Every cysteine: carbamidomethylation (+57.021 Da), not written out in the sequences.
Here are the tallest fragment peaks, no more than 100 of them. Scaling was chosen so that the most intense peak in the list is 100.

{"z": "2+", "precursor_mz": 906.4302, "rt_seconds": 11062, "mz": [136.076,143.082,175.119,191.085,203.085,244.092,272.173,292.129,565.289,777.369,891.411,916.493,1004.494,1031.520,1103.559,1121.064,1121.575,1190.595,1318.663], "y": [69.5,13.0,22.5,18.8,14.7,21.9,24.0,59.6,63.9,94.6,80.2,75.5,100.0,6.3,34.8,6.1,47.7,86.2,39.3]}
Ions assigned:
- 1004.494: y8
- 777.369: y6
- 1190.595: y10
- 891.411: y7
- 136.076: Y immonium
- 565.289: y4
- 292.129: internal YQ
- 1318.663: y11
- 1103.559: y9
- 175.119: y1
- 203.085: b2
Sequence: AMYQQSVINPDGFWR
Certainty: 99%
Molecular formula: C82H118N22O23S; Calculated mass: 1810.8461 Da; Precursor error: -0.1 ppm; Intensity explained: 76%; Neutral mass: 1810.846 Da

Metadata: Taxon: Pseudomonas putida KT2440. Conditions of this sample: strain: PaW85 (KT2440 isogenic); material: whole cells; genotype: rluA deletion; medium: M9 glucose + casamino acids; time: mid-log phase. The peptides result from digestion with trypsin. Run on LTQ Orbitrap XL.